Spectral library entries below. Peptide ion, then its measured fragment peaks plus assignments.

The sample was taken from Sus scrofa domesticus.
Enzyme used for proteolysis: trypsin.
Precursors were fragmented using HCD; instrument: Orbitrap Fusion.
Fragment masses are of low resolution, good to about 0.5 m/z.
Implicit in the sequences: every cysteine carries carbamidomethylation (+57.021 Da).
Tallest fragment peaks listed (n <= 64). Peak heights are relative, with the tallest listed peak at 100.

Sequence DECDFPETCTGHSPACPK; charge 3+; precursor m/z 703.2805
mz=129.13 int=23 (y1-H2O) / mz=130.06 int=12 / mz=132.94 int=42 /
mz=136.08 int=19 / mz=143.17 int=12 / mz=147.07 int=19 (y1) /
mz=157.09 int=10 / mz=181.01 int=17 / mz=185.02 int=14 /
mz=199.09 int=22 / mz=200.07 int=13 / mz=217.02 int=46 (a2) /
mz=218.10 int=9 / mz=226.15 int=10 (y2-H2O) / mz=227.09 int=29 (b2-H2O or y2-NH3) /
mz=230.11 int=18 / mz=244.11 int=53 (y2) / mz=245.07 int=44 /
mz=246.06 int=11 / mz=248.10 int=10 / mz=258.16 int=12 /
mz=262.13 int=11 / mz=276.06 int=41 / mz=301.25 int=13 /
mz=328.13 int=13 / mz=330.11 int=9 (y6 2+) / mz=361.17 int=10 /
mz=377.19 int=9 (a3) / mz=387.11 int=15 (b3-H2O or y3-NH3) / mz=404.32 int=10 (y3) /
mz=405.11 int=17 (b3) / mz=423.20 int=13 / mz=435.98 int=9 /
mz=477.86 int=11 (y9 2+) / mz=481.26 int=12 / mz=520.18 int=10 (b4) /
mz=571.40 int=15 / mz=572.41 int=26 (y5) / mz=573.43 int=14 /
mz=584.87 int=10 / mz=608.53 int=31 (y11 2+) / mz=659.33 int=20 (y6) /
mz=664.54 int=13 / mz=668.53 int=11 / mz=685.38 int=9 /
mz=694.66 int=14 / mz=712.52 int=14 / mz=721.54 int=100 (y13 2+) /
mz=722.23 int=16 / mz=723.13 int=12 / mz=795.11 int=15 (y14 2+) /
mz=796.19 int=14 / mz=797.31 int=9 / mz=806.49 int=12 /
mz=807.59 int=11 / mz=822.51 int=13 / mz=853.34 int=18 (y8) /
mz=865.20 int=9 / mz=867.07 int=13 / mz=934.42 int=11 /
mz=954.43 int=19 (y9) / mz=1114.43 int=11 (y10) / mz=1198.42 int=14 /
mz=1215.56 int=10 (y11)
Confidence in the match: 0.99

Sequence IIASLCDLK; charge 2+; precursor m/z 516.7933
mz=129.09 int=12 / mz=130.00 int=7 / mz=131.14 int=4 /
mz=132.16 int=4 / mz=133.09 int=8 / mz=136.09 int=26 /
mz=147.09 int=13 (y1) / mz=155.14 int=7 / mz=157.14 int=4 /
mz=159.10 int=13 / mz=170.00 int=12 / mz=171.10 int=5 /
mz=175.17 int=9 / mz=185.17 int=7 / mz=198.56 int=7 /
mz=199.22 int=100 (a2) / mz=200.23 int=11 / mz=227.19 int=26 (b2) /
mz=228.13 int=4 / mz=244.18 int=6 / mz=247.20 int=5 /
mz=252.12 int=4 / mz=254.16 int=7 / mz=260.33 int=14 (y2) /
mz=270.31 int=4 (a3) / mz=276.10 int=9 / mz=288.38 int=4 /
mz=359.47 int=4 / mz=361.24 int=4 / mz=367.35 int=4 (b4-H2O) /
mz=375.38 int=11 (y3) / mz=389.23 int=12 / mz=404.45 int=4 /
mz=438.38 int=5 / mz=476.27 int=8 / mz=481.34 int=5 /
mz=498.26 int=4 / mz=499.32 int=6 / mz=502.44 int=4 /
mz=529.40 int=4 / mz=533.42 int=6 / mz=535.45 int=18 (y4) /
mz=536.43 int=4 (y4 iso1) / mz=547.39 int=13 / mz=548.49 int=5 /
mz=571.49 int=4 / mz=627.74 int=4 / mz=642.52 int=4 /
mz=646.63 int=8 / mz=647.53 int=5 / mz=648.56 int=14 (y5) /
mz=649.57 int=4 (y5 iso1) / mz=660.61 int=4 / mz=661.61 int=4 /
mz=732.65 int=4 / mz=735.55 int=25 (y6) / mz=736.63 int=12 (y6 iso1) /
mz=745.69 int=6 / mz=788.72 int=6 / mz=806.62 int=94 (y7) /
mz=807.61 int=44 (y7 iso1) / mz=808.55 int=4 / mz=919.75 int=12 (y8) /
mz=920.71 int=6 (y8 iso1)
Confidence in the match: 0.99

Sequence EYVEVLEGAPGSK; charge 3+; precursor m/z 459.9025
mz=129.07 int=11 (y1-H2O) / mz=130.05 int=7 / mz=136.03 int=12 (Imm-Y) /
mz=147.10 int=6 (y1) / mz=155.04 int=7 / mz=183.09 int=4 /
mz=185.15 int=3 / mz=194.66 int=17 (y4 2+) / mz=198.07 int=2 /
mz=201.17 int=9 / mz=211.04 int=3 / mz=213.13 int=3 /
mz=214.11 int=3 / mz=215.15 int=5 / mz=216.20 int=8 /
mz=229.08 int=34 / mz=230.09 int=4 / mz=234.15 int=15 (y2) /
mz=235.14 int=6 / mz=242.08 int=13 / mz=243.08 int=9 /
mz=247.10 int=11 / mz=260.09 int=6 / mz=263.08 int=4 /
mz=265.09 int=14 (a2) / mz=273.13 int=3 (y3-H2O) / mz=275.10 int=5 (b2-H2O) /
mz=291.15 int=20 (y3) / mz=292.18 int=2 / mz=293.07 int=19 (b2) /
mz=294.12 int=3 / mz=300.10 int=3 / mz=328.12 int=7 /
mz=340.18 int=2 / mz=342.17 int=3 / mz=346.14 int=10 /
mz=347.14 int=6 / mz=352.18 int=3 / mz=358.19 int=4 /
mz=370.20 int=14 (y4-H2O) / mz=371.20 int=3 / mz=374.15 int=24 (b3-H2O) /
mz=375.10 int=5 (b3-H2O iso1) / mz=388.19 int=100 (y4) / mz=389.20 int=16 (y4 iso1) /
mz=390.22 int=2 / mz=392.17 int=14 (b3) / mz=393.16 int=3 (b3 iso1) /
mz=446.27 int=2 / mz=491.27 int=2 / mz=493.22 int=3 /
mz=503.20 int=12 (b4-H2O) / mz=504.20 int=4 (b4-H2O iso1) / mz=516.28 int=32 (y6) /
mz=517.29 int=7 (y6 iso1) / mz=521.27 int=13 (b4) / mz=522.23 int=4 (b4 iso1) /
mz=602.29 int=3 (b5-H2O) / mz=620.24 int=3 (b5) / mz=627.29 int=12 (y7-H2O) /
mz=628.31 int=5 / mz=645.35 int=24 (y7) / mz=646.33 int=7 (y7 iso1) /
mz=758.38 int=4 (y8)
Confidence in the match: 0.99

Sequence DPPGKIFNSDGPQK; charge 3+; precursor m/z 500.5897
mz=124.96 int=19 / mz=129.10 int=80 (y1-H2O) / mz=130.10 int=34 /
mz=136.06 int=15 / mz=140.11 int=26 / mz=147.01 int=18 (y1) /
mz=155.06 int=11 / mz=159.05 int=49 / mz=166.98 int=19 /
mz=175.03 int=60 / mz=183.08 int=18 / mz=184.21 int=12 /
mz=185.09 int=100 (a2) / mz=186.04 int=42 / mz=186.99 int=14 /
mz=195.02 int=13 (b2-H2O) / mz=197.13 int=14 / mz=201.18 int=11 /
mz=203.12 int=12 / mz=211.09 int=18 / mz=213.07 int=33 (b2) /
mz=215.29 int=12 (y4 2+) / mz=240.17 int=10 / mz=283.19 int=26 /
mz=284.13 int=11 / mz=311.19 int=12 / mz=312.18 int=13 /
mz=346.97 int=12 / mz=362.72 int=10 / mz=368.17 int=16 /
mz=396.27 int=32 / mz=397.29 int=25 / mz=402.11 int=11 /
mz=411.41 int=12 / mz=421.22 int=21 / mz=429.19 int=37 (y4) /
mz=430.22 int=13 (y4 iso1) / mz=454.39 int=23 / mz=456.27 int=10 /
mz=458.26 int=16 / mz=459.59 int=18 / mz=477.27 int=49 (b5-H2O) /
mz=478.30 int=12 (b5-H2O iso1) / mz=482.91 int=30 / mz=522.43 int=12 /
mz=531.64 int=19 / mz=540.99 int=11 / mz=544.15 int=13 (y5) /
mz=557.25 int=13 / mz=567.56 int=14 (y10 2+) / mz=583.94 int=23 /
mz=585.25 int=21 / mz=587.36 int=11 / mz=607.45 int=27 /
mz=608.51 int=10 / mz=631.36 int=13 (y6) / mz=644.27 int=16 (y12 2+) /
mz=686.49 int=12 / mz=745.42 int=19 (y7) / mz=793.43 int=13 /
mz=875.46 int=14 / mz=892.41 int=46 (y8) / mz=893.38 int=11 (y8 iso1) /
mz=1005.51 int=15 (y9)
Confidence in the match: 0.99